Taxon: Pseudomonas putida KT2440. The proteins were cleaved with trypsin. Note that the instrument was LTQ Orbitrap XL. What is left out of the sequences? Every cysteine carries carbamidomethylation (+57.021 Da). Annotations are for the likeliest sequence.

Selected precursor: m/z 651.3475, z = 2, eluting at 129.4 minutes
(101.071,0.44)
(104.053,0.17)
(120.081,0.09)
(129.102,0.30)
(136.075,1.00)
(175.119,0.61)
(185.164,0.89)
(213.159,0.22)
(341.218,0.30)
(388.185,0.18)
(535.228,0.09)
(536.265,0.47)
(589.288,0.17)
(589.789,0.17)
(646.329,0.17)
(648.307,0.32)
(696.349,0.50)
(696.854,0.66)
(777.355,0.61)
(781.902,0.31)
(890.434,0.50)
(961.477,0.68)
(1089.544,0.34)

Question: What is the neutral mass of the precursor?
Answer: M = (m/z − 1.00728) × 2 = 1300.680 Da.

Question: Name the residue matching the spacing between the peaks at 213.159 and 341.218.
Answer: The spacing of 128.059 matches glutamine (Q), whose residue mass is 128.059.

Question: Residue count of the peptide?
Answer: Residues: 11.

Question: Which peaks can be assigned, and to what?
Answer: 185.164 a2+, 961.477 y8+, 175.119 y1+, 777.355 y6+, 890.434 y7+, 536.265 y9-H2O++, 101.071 imm Q, 648.307 y5+, 341.218 b3+, 213.159 b2+, 535.228 y4+

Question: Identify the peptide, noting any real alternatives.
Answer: IVQALELCAQ[+0.9840]R [98%]

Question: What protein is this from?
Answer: Small ribosomal subunit protein uS4 (rpsD, Q88QL2), residues 155 to 165.

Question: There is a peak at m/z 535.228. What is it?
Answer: The signal at m/z 535.228 is annotated y4+: the last 4 residues (CAQR), charge 1+.

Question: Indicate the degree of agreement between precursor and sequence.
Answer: The computed m/z is 651.3477; the error is therefore -0.4 ppm.